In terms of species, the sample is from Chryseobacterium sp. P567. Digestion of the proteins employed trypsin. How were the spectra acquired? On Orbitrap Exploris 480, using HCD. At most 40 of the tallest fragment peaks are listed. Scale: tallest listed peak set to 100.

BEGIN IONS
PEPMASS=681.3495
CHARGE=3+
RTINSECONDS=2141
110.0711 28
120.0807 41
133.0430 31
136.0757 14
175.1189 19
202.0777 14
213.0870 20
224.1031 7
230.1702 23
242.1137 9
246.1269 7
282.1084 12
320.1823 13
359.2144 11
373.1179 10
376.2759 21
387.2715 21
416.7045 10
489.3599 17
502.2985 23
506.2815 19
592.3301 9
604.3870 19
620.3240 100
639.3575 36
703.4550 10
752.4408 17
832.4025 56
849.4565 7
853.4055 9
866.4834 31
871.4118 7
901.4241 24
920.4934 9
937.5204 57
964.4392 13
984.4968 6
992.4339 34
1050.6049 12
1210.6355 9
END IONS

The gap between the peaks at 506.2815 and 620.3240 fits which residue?
The gap equals 114.0425 and corresponds to asparagine (N), which has a residue mass of 114.0429.

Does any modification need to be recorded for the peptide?
Yes (a TMT 6/10/11-plex tag on the N-terminus and carbamidomethylation on C6).

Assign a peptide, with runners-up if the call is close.
(tmt)-EFNPDC(cam)IANLHDVIR
Estimated probability: 99%

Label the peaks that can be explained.
175.12 y_1
387.27 y_3
502.30 y_4
639.36 y_5
320.18 y_5++
752.44 y_6
866.48 y_7
937.52 y_8
1050.60 y_9
1210.64 y_10
359.21 b_1
506.28 b_2
620.32 b_3
832.40 b_5
992.43 b_6
849.46 y_7-NH3
920.49 y_8-NH3
592.33 a_3
964.44 a_6
213.09 internal PD
373.12 internal PDC(cam)
110.07 immonium H
120.08 immonium F
133.04 immonium C(cam)
230.17 whole tag

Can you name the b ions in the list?
b1, b2, b3, b5 and b6.

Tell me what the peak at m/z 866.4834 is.
The ion at m/z 866.4834 is y_7, corresponding to the last 7 residues (NLHDVIR), charge 1+.

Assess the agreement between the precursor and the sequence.
The m/z should be 681.3491 in theory, so the error is +0.6 ppm.

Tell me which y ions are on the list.
y1, y3, y4, y5, y6, y7, y8, y9 and y10.